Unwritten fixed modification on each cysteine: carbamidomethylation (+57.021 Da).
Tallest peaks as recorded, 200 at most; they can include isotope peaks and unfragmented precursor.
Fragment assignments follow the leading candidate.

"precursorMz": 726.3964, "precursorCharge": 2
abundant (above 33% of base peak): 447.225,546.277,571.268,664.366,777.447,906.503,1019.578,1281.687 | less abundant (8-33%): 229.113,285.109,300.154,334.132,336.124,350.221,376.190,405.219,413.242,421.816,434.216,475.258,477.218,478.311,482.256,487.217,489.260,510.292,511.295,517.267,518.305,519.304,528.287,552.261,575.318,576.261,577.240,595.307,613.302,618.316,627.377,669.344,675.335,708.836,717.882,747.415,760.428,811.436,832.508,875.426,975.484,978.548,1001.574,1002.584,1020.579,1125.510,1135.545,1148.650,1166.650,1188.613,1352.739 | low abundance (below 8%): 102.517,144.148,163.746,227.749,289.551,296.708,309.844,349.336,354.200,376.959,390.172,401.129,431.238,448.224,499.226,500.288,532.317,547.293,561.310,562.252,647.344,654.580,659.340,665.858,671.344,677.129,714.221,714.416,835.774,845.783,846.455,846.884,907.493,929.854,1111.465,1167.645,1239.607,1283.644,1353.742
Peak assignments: 478.311 = y4; 664.366 = y6 +GE; 777.447 = y7 +L; 906.503 = y8 +E; 1019.578 = y9 +L; 510.292 = y9²⁺; 1166.650 = y10 +F; 1281.687 = y11 +D; 675.335 = b6; 647.344 = y6-NH3; 760.428 = y7-NH3; 1001.574 = y9-H2O; 1148.650 = y10-H2O; 575.318 = y10-NH3²⁺; 528.287 = b5-H2O; 717.882 = p-NH3²⁺; 300.154 = ELG internal; 376.190 = DFL internal; 413.242 = LELG internal; 447.225 = ADFL internal; 448.224 = ADFL internal+i; 1020.579 = y9+i; 1167.645 = y10+i
Rank 1: VADFLELGELFAK (confidence 99%)
Modified residues: none
Mass error: +5.1 ppm
Intensity explained: 47%
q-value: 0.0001

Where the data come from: This sample is of Flavobacterium johnsoniae origin. Enzyme used for proteolysis: trypsin. Mass spectrometer: timsTOF Pro.